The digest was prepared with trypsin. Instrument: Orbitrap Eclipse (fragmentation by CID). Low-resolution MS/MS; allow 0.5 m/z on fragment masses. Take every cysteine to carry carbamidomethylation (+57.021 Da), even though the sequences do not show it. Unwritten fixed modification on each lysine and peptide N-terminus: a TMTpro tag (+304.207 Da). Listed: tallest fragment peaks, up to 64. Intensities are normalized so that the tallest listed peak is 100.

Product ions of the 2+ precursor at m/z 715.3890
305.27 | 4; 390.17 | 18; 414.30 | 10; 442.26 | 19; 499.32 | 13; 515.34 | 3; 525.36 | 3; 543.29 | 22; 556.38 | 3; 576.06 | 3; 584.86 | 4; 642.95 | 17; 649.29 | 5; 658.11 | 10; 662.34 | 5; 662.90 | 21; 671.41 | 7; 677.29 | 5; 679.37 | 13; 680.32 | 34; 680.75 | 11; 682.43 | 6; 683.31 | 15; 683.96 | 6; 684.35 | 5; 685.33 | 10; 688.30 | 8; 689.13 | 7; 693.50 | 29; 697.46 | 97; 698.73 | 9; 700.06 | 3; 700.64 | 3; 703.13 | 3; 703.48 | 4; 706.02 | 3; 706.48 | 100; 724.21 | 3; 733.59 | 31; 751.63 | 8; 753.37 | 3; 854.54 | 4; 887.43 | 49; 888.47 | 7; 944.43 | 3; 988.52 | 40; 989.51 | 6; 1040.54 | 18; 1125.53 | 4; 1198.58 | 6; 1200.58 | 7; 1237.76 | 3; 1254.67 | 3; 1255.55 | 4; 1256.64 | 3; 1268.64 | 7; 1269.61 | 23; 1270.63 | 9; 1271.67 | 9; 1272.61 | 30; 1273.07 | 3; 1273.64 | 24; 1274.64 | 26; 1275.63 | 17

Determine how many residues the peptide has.
11 residues.

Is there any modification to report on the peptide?
The answer is no.

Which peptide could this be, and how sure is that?
HTPLTGEAGSR
ID confidence: 0.99

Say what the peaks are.
390.17 [y4], 414.30 [a1], 442.26 [b1], 515.34 [a2], 525.36 [b2-H2O], 543.29 [b2], 677.29 [y7], 706.48 [parent-H2O^2], 753.37 [b4], 854.54 [b5], 887.43 [y9], 888.47 [y9 M+1], 988.52 [y10], 989.51 [y10 M+1], 1040.54 [b7], 1237.76 [b10-H2O], 1255.55 [b10], 1256.64 [b10 M+1]